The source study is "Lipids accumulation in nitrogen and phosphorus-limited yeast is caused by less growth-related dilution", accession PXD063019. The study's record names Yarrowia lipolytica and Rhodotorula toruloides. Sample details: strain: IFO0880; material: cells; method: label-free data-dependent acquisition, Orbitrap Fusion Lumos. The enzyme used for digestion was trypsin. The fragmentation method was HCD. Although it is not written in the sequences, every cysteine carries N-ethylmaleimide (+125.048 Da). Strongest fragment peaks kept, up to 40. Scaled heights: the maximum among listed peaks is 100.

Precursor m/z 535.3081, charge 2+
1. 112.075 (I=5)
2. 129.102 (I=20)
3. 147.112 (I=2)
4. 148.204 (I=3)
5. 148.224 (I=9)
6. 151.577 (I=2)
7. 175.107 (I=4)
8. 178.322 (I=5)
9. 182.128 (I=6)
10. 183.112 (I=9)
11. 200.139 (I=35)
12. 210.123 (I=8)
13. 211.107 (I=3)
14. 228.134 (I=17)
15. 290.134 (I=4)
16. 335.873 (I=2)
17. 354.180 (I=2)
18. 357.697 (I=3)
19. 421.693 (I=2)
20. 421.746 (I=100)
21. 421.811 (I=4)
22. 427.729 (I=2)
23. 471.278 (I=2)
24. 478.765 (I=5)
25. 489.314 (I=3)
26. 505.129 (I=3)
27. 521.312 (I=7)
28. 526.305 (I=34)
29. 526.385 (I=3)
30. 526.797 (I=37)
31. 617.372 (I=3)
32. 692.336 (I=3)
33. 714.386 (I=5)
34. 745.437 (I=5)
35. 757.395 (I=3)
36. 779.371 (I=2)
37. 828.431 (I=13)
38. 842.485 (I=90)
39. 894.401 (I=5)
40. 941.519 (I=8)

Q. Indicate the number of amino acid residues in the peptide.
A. 10 amino acid residues.

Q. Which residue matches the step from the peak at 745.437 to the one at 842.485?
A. The spacing of 97.048 matches proline (P), whose residue mass is 97.053.

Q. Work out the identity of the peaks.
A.
y1+ +K	147.112
y4+ +SVR	489.314
y5+ +Q	617.372
y7+ +GA	745.437
y8+ +P	842.485
y8++	421.746
y9++ +V	471.278
b2+ +QV	228.134
y1-H2O+	129.102
b2-H2O+	210.123
b2-NH3+	211.107
a2+	200.139
parent-H2O++	526.305
parent-NH3++	526.797
int(PGAQ)	354.180

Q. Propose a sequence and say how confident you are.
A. QVPGAQSVRK
Chance of being right: 99%

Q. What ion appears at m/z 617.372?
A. m/z 617.372 is labelled y5+, which refers to the last 5 residues (QSVRK), charge 1+.

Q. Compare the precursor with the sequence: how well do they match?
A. The calculated value is m/z 535.3093, and the resulting error is -2.2 ppm.

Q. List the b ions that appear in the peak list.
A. b2.

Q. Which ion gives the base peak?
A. m/z 421.746: y8++, the last 8 residues (PGAQSVRK), charge 2+.